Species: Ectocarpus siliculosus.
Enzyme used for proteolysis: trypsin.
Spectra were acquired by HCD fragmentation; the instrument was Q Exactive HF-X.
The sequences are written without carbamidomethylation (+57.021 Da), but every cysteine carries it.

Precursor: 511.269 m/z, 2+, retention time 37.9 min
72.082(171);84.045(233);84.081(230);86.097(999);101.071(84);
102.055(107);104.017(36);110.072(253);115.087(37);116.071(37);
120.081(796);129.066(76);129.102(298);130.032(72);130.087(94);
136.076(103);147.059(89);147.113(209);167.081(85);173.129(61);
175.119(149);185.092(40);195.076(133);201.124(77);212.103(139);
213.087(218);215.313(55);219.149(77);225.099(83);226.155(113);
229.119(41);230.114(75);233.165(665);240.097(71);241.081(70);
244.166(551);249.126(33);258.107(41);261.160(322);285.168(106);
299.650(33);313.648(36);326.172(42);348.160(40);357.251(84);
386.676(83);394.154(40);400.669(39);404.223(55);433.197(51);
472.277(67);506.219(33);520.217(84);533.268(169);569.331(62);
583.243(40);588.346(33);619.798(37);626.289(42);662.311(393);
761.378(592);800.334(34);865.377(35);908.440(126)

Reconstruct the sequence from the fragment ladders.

The precursor m/z of 511.269 at charge 2+ translates to a neutral mass of 1020.523 Da.

The y series goes from the C-terminus, and its starting value is water plus a proton (19.018):
y1 175.119: +156.101 = R
y3 404.223: +229.104 = perhaps Q + T (order unknown)
y4 533.268: +129.045 = E
y5 662.311: +129.043 = E
y6 761.378: +99.067 = V
y7 908.440: +147.062 = F
MH+ exceeds the last y ion by 113.09, corresponding to L/I

Reading, N- to C-terminus: LFVEE[229.104]R (unresolved stretches are given as masses). L is written for L/I.

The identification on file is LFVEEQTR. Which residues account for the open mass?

229.104 Da is QT, whose residues add up to 229.106.
The whole peptide comes to 1020.524 Da, against 1020.523 measured.

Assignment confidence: 99%
Fragment ions:
86.10 → imm. L/I
120.08 → imm. F
233.17 → a2
761.38 → y6
662.31 → y5
261.16 → b2
84.05 → imm. E-H2O
72.08 → imm. V
533.27 → y4
175.12 → y1
212.10 → QT-H2O internal
908.44 → y7
102.06 → imm. E
101.07 → imm. Q
201.12 → VE-CO internal
230.11 → QT internal
240.10 → EQ-H2O internal
404.22 → y3
229.12 → VE internal
258.11 → EQ internal